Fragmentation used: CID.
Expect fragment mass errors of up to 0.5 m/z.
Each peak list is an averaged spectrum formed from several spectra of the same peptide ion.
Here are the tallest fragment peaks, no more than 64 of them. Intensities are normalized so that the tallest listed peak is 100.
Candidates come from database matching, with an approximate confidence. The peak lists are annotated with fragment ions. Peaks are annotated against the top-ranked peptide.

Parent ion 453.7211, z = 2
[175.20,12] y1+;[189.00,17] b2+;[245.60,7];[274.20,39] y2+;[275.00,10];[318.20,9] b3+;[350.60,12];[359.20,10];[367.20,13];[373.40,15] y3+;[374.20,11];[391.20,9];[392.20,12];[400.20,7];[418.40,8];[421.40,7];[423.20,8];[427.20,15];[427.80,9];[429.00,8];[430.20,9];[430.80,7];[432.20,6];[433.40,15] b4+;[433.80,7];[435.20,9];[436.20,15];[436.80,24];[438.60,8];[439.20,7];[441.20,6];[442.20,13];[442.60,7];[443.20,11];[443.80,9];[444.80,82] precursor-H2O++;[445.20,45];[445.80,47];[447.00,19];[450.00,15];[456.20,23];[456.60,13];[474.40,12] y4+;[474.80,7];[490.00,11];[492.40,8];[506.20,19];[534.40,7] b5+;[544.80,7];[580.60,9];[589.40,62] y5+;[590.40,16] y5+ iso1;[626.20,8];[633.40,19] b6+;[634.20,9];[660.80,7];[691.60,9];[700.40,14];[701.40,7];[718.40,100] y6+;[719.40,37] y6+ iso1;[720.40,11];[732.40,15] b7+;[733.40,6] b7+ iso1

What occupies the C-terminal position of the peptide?
R = arginine.

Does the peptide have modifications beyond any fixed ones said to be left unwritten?
The answer is no.

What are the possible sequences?
GMEDTVVR
Confidence: secure